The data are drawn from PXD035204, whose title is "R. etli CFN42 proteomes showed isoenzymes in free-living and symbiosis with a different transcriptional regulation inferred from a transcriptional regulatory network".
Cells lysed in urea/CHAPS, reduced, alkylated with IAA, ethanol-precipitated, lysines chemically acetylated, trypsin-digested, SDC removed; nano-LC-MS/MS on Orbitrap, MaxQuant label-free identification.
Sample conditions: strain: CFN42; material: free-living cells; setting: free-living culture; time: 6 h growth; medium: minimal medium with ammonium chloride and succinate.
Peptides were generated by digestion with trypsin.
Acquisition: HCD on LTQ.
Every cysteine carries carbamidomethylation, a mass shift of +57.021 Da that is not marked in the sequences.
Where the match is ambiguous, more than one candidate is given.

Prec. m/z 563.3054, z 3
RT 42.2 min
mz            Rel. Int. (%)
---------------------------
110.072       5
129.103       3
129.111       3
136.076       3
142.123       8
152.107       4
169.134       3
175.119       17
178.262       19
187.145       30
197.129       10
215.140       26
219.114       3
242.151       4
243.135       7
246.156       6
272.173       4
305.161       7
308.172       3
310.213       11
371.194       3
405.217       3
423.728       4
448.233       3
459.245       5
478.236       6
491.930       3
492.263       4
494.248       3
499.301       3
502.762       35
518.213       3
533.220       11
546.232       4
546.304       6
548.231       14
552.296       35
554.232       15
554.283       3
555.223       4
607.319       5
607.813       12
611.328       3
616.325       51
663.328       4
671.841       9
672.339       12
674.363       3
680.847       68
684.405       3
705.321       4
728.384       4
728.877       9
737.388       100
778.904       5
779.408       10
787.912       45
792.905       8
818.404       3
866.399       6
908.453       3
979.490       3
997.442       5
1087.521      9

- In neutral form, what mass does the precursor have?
  The expression (m/z − 1.00728) × 3 evaluates to 1686.894 Da.

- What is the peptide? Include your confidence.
  1. LTLEQVSAGHSHRPR: confident

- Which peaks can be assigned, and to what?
  imm(H) 110.072; y1 175.119; a2 187.145; b2-H2O 197.129; b2 215.140; internal LE 243.135; y2 272.173; b3-H2O 310.213; internal LEQ 371.194; y7++ 423.728; y8++ 459.245; y13+++ 491.930; y13+++ 13C 492.263; y9-NH3++ 494.248; y9++ 502.762; y10++ 552.296; y11-H2O++ 607.319; y11-NH3++ 607.813; y11++ 616.325; y12-H2O++ 671.841; y12-NH3++ 672.339; y12++ 680.847; y13-H2O++ 728.384; y13-NH3++ 728.877; y13++ 737.388; y14-H2O++ 778.904; y14++ 787.912